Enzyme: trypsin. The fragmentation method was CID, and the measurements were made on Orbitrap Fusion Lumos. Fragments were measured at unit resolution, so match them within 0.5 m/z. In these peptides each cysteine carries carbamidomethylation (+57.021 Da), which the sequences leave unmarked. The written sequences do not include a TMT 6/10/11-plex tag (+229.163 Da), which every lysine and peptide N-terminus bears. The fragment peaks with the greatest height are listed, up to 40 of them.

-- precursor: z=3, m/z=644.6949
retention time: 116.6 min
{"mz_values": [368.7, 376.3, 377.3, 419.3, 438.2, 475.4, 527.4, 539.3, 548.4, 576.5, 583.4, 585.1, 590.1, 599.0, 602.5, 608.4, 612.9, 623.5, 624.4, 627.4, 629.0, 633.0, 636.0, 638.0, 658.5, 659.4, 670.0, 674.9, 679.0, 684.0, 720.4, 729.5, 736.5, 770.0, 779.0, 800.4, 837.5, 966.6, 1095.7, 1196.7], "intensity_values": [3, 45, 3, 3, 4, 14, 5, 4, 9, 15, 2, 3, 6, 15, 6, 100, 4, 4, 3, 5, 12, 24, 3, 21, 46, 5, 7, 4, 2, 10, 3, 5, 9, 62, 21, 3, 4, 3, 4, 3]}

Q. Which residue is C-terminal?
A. Lysine [K].

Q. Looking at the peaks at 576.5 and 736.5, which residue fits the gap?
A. Spacing 160.0 -> cysteine (C) with carbamidomethylation, residue mass 160.0.

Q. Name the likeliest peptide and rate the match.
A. LLAMPPNETCTVK, secure, 99%

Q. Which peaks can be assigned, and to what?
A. 376.3 is y1 | 475.4 is y2 | 576.5 is y3 | 736.5 is y4 | 368.7 is y4^2 | 837.5 is y5 | 419.3 is y5^2 | 638.0 is y9^2 | 527.4 is b3 | 658.5 is b4 | 1095.7 is b8 | 548.4 is b8^2 | 1196.7 is b9 | 599.0 is b9^2 | 679.0 is b10^2 | 729.5 is b11^2 | 779.0 is b12^2 | 629.0 is y9-18^2 | 539.3 is b8-18^2 | 670.0 is b10-18^2 | 720.4 is b11-18^2 | 770.0 is b12-18^2 | 377.3 is y1 iso1 | 659.4 is b4 iso1

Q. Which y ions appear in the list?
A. y1, y2, y3, y4, y5 and y9.